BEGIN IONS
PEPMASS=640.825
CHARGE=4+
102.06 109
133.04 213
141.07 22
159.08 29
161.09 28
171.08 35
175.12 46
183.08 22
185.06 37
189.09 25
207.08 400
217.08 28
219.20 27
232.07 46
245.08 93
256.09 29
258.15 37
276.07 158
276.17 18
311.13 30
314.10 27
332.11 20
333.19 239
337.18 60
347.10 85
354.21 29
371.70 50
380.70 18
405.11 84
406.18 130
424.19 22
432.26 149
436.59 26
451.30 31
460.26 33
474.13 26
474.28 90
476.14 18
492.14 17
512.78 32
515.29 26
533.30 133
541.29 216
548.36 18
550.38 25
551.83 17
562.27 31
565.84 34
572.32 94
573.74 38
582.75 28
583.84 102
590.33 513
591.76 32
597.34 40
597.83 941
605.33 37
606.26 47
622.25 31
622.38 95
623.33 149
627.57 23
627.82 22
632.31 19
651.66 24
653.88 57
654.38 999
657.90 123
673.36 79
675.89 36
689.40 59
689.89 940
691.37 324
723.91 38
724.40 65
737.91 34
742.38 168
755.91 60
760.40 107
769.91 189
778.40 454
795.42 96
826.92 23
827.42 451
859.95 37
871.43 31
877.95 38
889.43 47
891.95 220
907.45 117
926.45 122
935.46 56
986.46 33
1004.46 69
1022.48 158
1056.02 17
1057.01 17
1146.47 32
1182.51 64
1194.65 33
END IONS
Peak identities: {"175.12": "y1", "276.17": "y2", "333.19": "y3", "432.26": "y4", "533.30": "y5", "590.33": "y6", "691.37": "y7", "778.40": "y8", "907.45": "y9", "1022.48": "y10", "1182.51": "y11", "591.76": "y11 2+", "354.21": "b3 2+", "512.78": "b6 2+", "541.29": "b7 2+", "1194.65": "b8", "597.83": "b8 2+", "654.38": "b9 2+", "689.89": "b10 2+", "769.91": "b11 2+", "827.42": "b12 2+", "891.95": "b13 2+", "935.46": "b14 2+", "258.15": "y2-H2O", "515.29": "y5-H2O", "572.32": "y6-H2O", "673.36": "y7-H2O", "337.18": "y7-H2O 2+", "760.40": "y8-H2O", "380.70": "y8-H2O 2+", "889.43": "y9-H2O", "1004.46": "y10-H2O", "582.75": "y11-H2O 2+", "689.40": "b3-H2O", "926.45": "b14-H2O 2+", "141.07": "int. TG-H2O", "159.08": "int. TG", "161.09": "int. ST-CO", "171.08": "int. ST-H2O", "189.09": "int. ST", "217.08": "int. ES", "232.07": "int. AC(cam)", "245.08": "int. DE", "276.07": "int. C(cam)D", "332.11": "int. DES", "347.10": "int. AC(cam)D", "405.11": "int. C(cam)DE", "476.14": "int. AC(cam)DE", "492.14": "int. C(cam)DES", "102.06": "E immonium", "133.04": "C(cam) immonium"}
Likeliest peptide: (itraq8)-M(ox)VRPGYGLLAC(cam)DESTGTVGTR (high)
Molecular formula: C100[13C]7H178N31[15N]O36S2 | Intensity explained: 75% | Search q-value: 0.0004 | Protein: fructose-bisphosphate aldolase (PTTT1_LOCUS32960, A0A8J9X6Q1) | Location: 60-80 | Protein's organism: Phaeodactylum tricornutum | Observed mass: 2559.271 Da | Order not fixed by the main ion series: M1-R3, P4-Y6

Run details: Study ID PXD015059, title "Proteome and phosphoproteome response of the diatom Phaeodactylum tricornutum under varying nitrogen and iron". Taxonomy: Phaeodactylum tricornutum. The sample: material: cells. Proteins were cut into peptides with trypsin. Instrument: LTQ Orbitrap Velos.